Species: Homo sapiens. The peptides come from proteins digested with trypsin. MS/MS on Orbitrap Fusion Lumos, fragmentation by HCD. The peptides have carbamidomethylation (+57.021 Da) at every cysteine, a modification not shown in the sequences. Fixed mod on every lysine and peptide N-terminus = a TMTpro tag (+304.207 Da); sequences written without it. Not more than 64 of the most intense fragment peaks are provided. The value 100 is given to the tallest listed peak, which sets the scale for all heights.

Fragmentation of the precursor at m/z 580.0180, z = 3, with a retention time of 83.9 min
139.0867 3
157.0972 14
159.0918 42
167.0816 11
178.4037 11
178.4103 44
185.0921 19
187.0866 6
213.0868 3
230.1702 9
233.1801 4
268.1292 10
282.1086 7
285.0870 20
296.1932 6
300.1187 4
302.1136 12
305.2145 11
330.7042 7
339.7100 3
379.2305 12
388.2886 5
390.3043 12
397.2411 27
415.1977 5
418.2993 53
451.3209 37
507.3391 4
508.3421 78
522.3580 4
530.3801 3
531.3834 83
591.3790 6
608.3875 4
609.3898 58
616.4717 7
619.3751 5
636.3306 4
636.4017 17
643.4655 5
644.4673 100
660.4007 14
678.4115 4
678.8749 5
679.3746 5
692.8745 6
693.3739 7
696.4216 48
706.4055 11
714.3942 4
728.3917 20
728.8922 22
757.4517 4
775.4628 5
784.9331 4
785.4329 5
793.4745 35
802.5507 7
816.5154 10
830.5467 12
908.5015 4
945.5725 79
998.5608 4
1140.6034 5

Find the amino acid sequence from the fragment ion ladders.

The neutral mass of the precursor (m/z 580.0180, 3+) is 1737.032 Da.

The y series is read from the C-terminus and starts from water plus a proton (19.018):
y1 451.3209: +432.3031 = K(+304.21)
y2 508.3421: +57.0212 = G
y3 609.3898: +101.0477 = T
y4 696.4216: +87.0318 = S
y5 793.4745: +97.0529 = P
y6 908.5015: +115.0270 = D
From the last y ion up to MH+: 829.54 = unidentified residues

b ladder as read from the N-terminus, with a proton (1.007) as the base:
b1 418.2993: +417.2920 = L/I with the terminal +304.21
b2 531.3834: +113.0841 = L/I
b3 644.4673: +113.0839 = L/I
b4 830.5467: +186.0794 = W
b5 945.5725: +115.0258 = D

The matched peptide is ILLWDPSTGK, calculated mass 1737.032 Da. Note that the steps do not separate L from I.

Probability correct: 0.99
Explained peaks: [(157.0972, "PS-CO internal"), (159.0918, "W immonium"), (167.0816, "PS-H2O internal"), (185.0921, "PS internal"), (213.0868, "DP internal"), (282.1086, "DPS-H2O internal"), (296.1932, "y3-H2O 2+"), (300.1187, "DPS internal"), (302.1136, "WD internal"), (305.2145, "intact tag"), (339.7100, "y4-H2O 2+"), (390.3043, "a1"), (397.2411, "y5 2+"), (415.1977, "LWD internal"), (418.2993, "b1"), (451.3209, "y1"), (508.3421, "y2"), (531.3834, "b2"), (591.3790, "y3-H2O"), (609.3898, "y3"), (616.4717, "a3"), (644.4673, "b3"), (678.4115, "y4-H2O"), (696.4216, "y4"), (775.4628, "y5-H2O"), (793.4745, "y5"), (802.5507, "a4"), (830.5467, "b4"), (908.5015, "y6"), (945.5725, "b5")]